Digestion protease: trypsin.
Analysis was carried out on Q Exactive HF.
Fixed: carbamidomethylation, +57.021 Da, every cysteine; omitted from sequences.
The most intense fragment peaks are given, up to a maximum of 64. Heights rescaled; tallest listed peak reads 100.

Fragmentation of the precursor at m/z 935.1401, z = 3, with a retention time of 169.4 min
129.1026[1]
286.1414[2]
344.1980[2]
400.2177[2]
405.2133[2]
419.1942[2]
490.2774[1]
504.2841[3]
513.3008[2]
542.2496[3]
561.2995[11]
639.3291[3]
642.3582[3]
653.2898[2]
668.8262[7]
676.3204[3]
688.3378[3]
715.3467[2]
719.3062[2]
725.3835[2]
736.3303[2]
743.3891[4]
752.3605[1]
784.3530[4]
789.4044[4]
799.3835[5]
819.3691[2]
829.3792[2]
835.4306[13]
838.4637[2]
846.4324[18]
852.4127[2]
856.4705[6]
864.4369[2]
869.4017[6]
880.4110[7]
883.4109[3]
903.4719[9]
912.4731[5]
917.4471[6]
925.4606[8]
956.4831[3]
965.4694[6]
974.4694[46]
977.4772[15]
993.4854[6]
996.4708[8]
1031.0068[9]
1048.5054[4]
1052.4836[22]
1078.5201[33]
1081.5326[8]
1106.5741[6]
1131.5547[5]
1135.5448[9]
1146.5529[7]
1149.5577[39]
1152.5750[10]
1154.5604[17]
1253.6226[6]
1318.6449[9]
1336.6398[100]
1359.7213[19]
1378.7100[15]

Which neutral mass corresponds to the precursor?
A neutral mass of 2802.398 Da follows from (m/z − 1.00728) × 3.

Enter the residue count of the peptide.
26 residues.

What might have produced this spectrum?
1. VDKGLETLPLTDDEKATMGLDGLSER [secure, 99%]

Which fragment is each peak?
y4 at 504.2841; y5 at 561.2995; y6 at 676.3204; y7 at 789.4044; y8 at 846.4324; y9 at 977.4772; y10 at 1078.5201; y11 at 1149.5577; y12++ at 639.3291; y16++ at 869.4017; y18++ at 974.4694; y19++ at 1031.0068; y20++ at 1081.5326; b4 at 400.2177; b5 at 513.3008; b6 at 642.3582; b7 at 743.3891; b8 at 856.4705; y11-H2O at 1131.5547; y14-H2O++ at 752.3605; y17-NH3++ at 917.4471; y18-H2O++ at 965.4694; b7-H2O at 725.3835; b8-H2O at 838.4637; int. GLD at 286.1414

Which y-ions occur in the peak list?
y4, y5, y6, y7, y8, y9, y10, y11, y12, y16, y18, y19 and y20.